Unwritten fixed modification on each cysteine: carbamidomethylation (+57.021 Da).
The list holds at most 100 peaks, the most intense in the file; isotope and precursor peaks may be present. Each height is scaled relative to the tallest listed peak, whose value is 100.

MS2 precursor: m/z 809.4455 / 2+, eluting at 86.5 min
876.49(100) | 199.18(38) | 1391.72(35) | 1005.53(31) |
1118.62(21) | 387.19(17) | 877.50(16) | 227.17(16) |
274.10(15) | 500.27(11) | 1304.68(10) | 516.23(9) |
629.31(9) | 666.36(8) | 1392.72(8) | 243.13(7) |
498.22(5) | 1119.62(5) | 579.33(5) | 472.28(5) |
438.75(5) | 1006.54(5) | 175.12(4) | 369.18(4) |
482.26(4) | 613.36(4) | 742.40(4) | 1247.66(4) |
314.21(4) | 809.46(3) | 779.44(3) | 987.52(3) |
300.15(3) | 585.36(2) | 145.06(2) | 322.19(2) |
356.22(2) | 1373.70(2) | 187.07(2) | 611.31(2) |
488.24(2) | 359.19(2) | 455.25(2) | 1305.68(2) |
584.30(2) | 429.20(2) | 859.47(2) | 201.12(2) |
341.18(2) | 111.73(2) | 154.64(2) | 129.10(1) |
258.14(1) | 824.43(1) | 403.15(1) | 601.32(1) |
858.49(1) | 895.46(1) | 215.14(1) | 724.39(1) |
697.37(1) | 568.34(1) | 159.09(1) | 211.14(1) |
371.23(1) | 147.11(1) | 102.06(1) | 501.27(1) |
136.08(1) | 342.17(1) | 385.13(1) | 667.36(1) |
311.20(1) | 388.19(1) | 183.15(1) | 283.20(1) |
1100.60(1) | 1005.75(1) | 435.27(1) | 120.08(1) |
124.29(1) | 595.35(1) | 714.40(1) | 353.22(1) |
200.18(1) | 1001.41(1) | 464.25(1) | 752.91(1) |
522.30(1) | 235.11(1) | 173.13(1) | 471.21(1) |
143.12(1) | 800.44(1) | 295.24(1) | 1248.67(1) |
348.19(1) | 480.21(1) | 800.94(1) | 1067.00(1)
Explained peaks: y1 +R = 175.12; y2 +F = 322.19; y3 +I = 435.27; y4 +S = 522.30; y5 +G = 579.33; y6 +S = 666.36; y7 +I = 779.44; y8 +P = 876.49; y8++ = 438.75; y9 +E = 1005.53; y10 +L = 1118.62; y11 +E = 1247.66; y12 +G = 1304.68; y13 +S = 1391.72; y14++ +I = 752.91; b2 +LI = 227.17; b3 +S = 314.21; b4 +G = 371.23; b5 +E = 500.27; b6 +L = 613.36; b7 +E = 742.40; y8-H2O = 858.49; y8-NH3 = 859.47; y9-H2O = 987.52; y10-H2O = 1100.60; y13-H2O = 1373.70; b4-H2O = 353.22; b5-H2O = 482.26; b6-H2O = 595.35; b7-H2O = 724.39; a2 = 199.18; a5 = 472.28; a6 = 585.36; precursor-H2O++ = 800.44; int. SG = 145.06; int. IS-CO = 173.13; int. PI-CO = 183.15; int. GE = 187.07; int. IS = 201.12; int. PI = 211.14; int. EL-CO = 215.14; int. EL = 243.13; int. ISG = 258.14; int. SGE = 274.10; int. GEL = 300.15; int. SIF = 348.19; int. ISGE = 387.19; int. GELE = 429.20; imm E = 102.06; imm F = 120.08; a2 iso1 = 200.18; int. ISGE iso1 = 388.19; b5 iso1 = 501.27; y6 iso1 = 667.36; precursor-H2O++ iso1 = 800.94; y8 iso1 = 877.50; y9 iso1 = 1006.54; y10 iso1 = 1119.62; y11 iso1 = 1248.67; y12 iso1 = 1305.68; y13 iso1 = 1392.72
Possible sequences:
1) LISGELEPISGSIFR (confidence 0.99)
Modified residues: none | Chemical formula: C73H120N18O23 | Share of listed intensity explained: 85% | Backbone bonds with an ion: 14 of 14 | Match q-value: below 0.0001 | Protein: ABC transporter domain-containing protein (AXG93_4201s1400, A0A176WB83) | Protein positions: 577-591 | Protein's organism: Marchantia polymorpha

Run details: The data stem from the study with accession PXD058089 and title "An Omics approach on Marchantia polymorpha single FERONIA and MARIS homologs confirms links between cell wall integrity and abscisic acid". The sample was taken from Marchantia polymorpha. The proteins were cleaved with trypsin. Tandem mass spectra were obtained on Q Exactive Plus by means of HCD fragmentation.